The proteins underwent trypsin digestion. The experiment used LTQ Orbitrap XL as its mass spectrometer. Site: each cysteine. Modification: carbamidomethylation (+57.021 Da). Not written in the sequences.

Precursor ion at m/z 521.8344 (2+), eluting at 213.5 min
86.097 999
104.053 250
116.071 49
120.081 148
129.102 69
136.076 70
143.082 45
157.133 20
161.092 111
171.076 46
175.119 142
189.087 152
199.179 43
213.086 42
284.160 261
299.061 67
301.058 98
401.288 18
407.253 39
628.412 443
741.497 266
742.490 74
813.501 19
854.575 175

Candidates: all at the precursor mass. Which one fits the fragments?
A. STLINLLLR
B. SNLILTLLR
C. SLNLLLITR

Selected: A, STLINLLLR. b and y ion matches: 6 for A, 2 for B and 1 for C.

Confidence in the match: 99%
Peak labels: 86.097 [immonium L/I], 161.092 [a2], 171.076 [b2-H2O], 175.119 [y1], 189.087 [b2], 284.160 [b3-H2O], 401.288 [y3], 628.412 [y5], 741.497 [y6], 854.575 [y7]